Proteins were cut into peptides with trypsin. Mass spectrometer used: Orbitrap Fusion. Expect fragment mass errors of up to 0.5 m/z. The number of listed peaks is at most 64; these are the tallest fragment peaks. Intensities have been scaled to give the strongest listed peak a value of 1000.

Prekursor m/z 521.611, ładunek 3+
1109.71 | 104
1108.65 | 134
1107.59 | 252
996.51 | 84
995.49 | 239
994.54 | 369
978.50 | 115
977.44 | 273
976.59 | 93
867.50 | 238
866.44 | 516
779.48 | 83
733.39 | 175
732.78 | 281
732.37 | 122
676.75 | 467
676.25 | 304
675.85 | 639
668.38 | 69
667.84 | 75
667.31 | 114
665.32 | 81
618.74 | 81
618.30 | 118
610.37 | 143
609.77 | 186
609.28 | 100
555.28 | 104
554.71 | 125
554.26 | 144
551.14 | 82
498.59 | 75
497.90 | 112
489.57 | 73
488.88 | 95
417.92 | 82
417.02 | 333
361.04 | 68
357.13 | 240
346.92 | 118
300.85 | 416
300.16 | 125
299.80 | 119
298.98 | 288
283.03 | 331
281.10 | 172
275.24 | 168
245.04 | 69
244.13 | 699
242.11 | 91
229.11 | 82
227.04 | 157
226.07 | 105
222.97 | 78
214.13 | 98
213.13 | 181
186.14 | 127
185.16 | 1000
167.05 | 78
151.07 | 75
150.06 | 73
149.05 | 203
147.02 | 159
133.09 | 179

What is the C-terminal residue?
Residue: lysine (K).

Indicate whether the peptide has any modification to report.
Nope.

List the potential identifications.
* VIDQIQSNNFEKK [very strong]

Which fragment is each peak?
y1 at 147.02, a2 at 185.16, b2 at 213.13, y2 at 275.24, y8-H2O^2+ or y12^3+ at 488.88, y8^2+ or b9-H2O^2+ at 497.90, y9^2+ at 554.26, y10^2+ at 618.30, y5 at 665.32, y11^2+ at 675.85, y12^2+ at 732.37, y6 at 779.48, y7 at 866.44, y7 13C at 867.50, y8-NH3 at 977.44, y8-NH3 13C at 978.50, y8 at 994.54, y8 13C at 995.49, y9 at 1107.59, y9 13C at 1108.65

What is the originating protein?
MATH domain-containing protein (At1g58270, A0A654EPE4), residues 319 to 331 (not unique: other genes encoding it, 1).

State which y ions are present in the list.
y1, y2, y5, y6, y7, y8, y9, y10, y11 and y12.